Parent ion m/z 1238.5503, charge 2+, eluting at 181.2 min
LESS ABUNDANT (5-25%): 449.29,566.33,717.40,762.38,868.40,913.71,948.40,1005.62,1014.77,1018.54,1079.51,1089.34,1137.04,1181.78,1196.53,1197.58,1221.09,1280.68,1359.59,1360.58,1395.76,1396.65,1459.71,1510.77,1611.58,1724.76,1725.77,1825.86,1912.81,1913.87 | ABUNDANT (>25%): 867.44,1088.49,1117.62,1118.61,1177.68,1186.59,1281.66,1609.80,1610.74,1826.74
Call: [TMT6plex]-QLDMGDEVYDDVDTSDFPVS (confident)
Modifications: a TMT 6/10/11-plex tag on the N-terminus
Formula: C103[13C]4H159N22[15N]O42S
Theoretical neutral mass: 2475.0838 Da
Error: +0.9 ppm
Intensity explained: 34%
Bond coverage: 11 of 19
From protein: FYN-binding protein 1 (FYB1, O15117)
Position in protein: 643-662
Neutral mass: 2475.086 Da
Stretches of unproven order: Q1-M4, G5-E7, F17-S20
Peak identities:
1609.80: b12
1117.62: b8
867.44: y8
1280.68: b9
1359.59: y12
1360.58: y12 iso1
1825.86: b14
1510.77: b11
1395.76: b10
449.29: y4
1018.54: b7
1396.65: b10 iso1
868.40: y8 iso1
1724.76: b13
717.40: b4
1196.53: y11
1912.81: b15

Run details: Sample species: Homo sapiens. The sample: run type: fraction series; strain: Jurkat; material: cells; health: T-cell acute lymphoblastic leukemia cell line; time: 4 hours; tmt channels: vehicle (DMSO) x3, ALV1 1 µM, ALV2 1 µM; fraction: 23. Protein cleavage by trypsin. Acquired on Orbitrap Fusion Lumos with CID. Fragment m/z values are accurate only to about 0.5.